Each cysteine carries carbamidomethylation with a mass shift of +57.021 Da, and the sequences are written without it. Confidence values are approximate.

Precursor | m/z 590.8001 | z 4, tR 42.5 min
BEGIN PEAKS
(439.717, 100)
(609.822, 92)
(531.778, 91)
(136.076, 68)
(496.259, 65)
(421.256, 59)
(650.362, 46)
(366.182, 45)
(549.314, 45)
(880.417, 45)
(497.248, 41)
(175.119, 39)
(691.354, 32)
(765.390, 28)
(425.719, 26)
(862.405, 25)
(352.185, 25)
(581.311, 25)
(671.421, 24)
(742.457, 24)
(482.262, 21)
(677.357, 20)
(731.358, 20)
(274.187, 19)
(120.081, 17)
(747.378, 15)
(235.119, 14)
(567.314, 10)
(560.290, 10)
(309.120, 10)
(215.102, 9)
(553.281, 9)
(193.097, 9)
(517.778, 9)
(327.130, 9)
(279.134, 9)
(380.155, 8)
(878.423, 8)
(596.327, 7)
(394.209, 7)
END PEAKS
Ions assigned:
175.119 y1 +R
274.187 y2 +V
421.256 y3 +F
549.314 y4 +Q
650.362 y5 +T
765.390 y6 +D
880.417 y7 +D
497.248 b5
731.358 b7 +PH
366.182 b7^2
878.423 b8 +F
439.717 b8^2
496.259 b9^2 +I
531.778 b10^2 +A
581.311 b11^2 +V
609.822 b12^2 +G
691.354 b13^2 +Y
747.378 y6-H2O
862.405 y7-H2O
215.102 VD internal
235.119 PH internal
120.081 imm. F
136.076 imm. Y
Putative peptide: PGRGEPHFIAVGYVDDTQFVR [99%]
PTMs: none
Elemental formula: C107H158N30O31
Share of listed intensity explained: 80%

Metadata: Sample origin: Homo sapiens. The data were collected using HCD fragmentation.